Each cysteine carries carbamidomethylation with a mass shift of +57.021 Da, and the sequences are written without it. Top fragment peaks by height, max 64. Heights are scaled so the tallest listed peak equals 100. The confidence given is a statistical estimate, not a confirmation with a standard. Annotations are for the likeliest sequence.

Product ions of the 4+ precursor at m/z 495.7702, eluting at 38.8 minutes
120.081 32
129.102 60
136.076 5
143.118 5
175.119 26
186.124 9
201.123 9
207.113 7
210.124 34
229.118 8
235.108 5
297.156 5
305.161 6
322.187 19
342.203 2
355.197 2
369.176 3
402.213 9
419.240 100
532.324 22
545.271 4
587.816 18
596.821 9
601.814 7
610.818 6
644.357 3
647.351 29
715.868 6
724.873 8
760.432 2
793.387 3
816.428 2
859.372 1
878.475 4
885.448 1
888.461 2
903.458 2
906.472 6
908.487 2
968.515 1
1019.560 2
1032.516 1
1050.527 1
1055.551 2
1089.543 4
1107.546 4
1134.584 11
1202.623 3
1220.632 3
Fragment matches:
175.119,y1 +R
322.187,y2 +F
419.240,y3 +P
210.124,y3++
532.324,y4 +L
647.351,y5 +D
760.432,y6 +L
816.428,b7
903.458,b8 +S
1050.527,b9 +F
1107.546,b10 +G
1220.632,b11 +L
610.818,b11++
724.873,b13++ +LD
305.161,y2-NH3
402.213,y3-NH3
297.156,b3-H2O
885.448,b8-H2O
1032.516,b9-H2O
1089.543,b10-H2O
545.271,b10-H2O++
1202.623,b11-H2O
601.814,b11-H2O++
715.868,b13-H2O++
186.124,int GK
201.123,int LD-CO
207.113,int FS-CO
229.118,int LD
235.108,int FS
342.203,int LLD
355.197,int KPE
120.081,F immonium
Peptide call: EGKPEKFSFGLLDLPFR (confident)
PTMs: none
Elemental formula: C94H142N22O25
Calculated monoisotopic mass: 1979.0516 Da
Explained intensity: 73%
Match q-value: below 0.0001
Protein: Structural maintenance of chromosomes flexible hinge domain-containing protein 1 (SMCHD1, A6NHR9)
Protein's organism: Homo sapiens
Observed mass: 1979.052 Da

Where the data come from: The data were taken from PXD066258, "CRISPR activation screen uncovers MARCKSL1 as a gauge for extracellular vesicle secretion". The sample was obtained from Homo sapiens. Digested with trypsin. Fragmentation: HCD.